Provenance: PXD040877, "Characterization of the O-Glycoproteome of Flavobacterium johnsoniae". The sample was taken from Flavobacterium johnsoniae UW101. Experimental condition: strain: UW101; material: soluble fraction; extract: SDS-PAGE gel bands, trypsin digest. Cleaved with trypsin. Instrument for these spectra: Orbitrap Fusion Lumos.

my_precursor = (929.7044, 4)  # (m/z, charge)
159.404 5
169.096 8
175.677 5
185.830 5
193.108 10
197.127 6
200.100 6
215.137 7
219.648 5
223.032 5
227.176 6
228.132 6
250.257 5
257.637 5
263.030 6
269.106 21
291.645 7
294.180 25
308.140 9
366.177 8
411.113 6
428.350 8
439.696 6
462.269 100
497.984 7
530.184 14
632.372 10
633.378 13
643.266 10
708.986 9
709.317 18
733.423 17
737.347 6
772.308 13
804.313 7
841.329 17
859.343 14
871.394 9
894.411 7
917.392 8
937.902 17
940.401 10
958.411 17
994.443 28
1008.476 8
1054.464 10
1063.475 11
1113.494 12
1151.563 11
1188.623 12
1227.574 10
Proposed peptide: HMM[Oxidation]NLESVITYEGTHDIHLLITGM[Oxidation]DVTGIPAFK (probable)
Modifications: oxidation on M3 and oxidation on M24
Calculated mass: 3714.8096 Da
Precursor mass error: -5.7 ppm
Share of listed intensity explained: 69%
Cleavages seen: 14 of 32
Taxon: Flavobacterium johnsoniae
Observed mass: 3714.788 Da
Order not fixed by the main ion series: H1-M2, M3-N4, I9-D16, L19-T22, G23-V26, G28-I29, P30-A31, F32-K33
Fragment matches: internal PA at 169.096; internal IT-H2O at 197.127; internal IT at 215.137; internal LL at 227.176; internal NL at 228.132; b2+ at 269.106; y2+ at 294.180; internal HDI at 366.177; y4+ at 462.269; b4+ at 530.184; y6+ at 632.372; b5+ at 643.266; b18+++ at 708.986; b18+++ isotope at 709.317; y7+ at 733.423; b6+ at 772.308; b7-H2O+ at 841.329; b7+ at 859.343; b8-CH4SO+ at 894.411; b16++ at 937.902; b8-H2O+ at 940.401; b8+ at 958.411; b17++ at 994.443; b9-NH3+ at 1054.464; y11+ at 1151.563; y12-CH4SO+ at 1188.623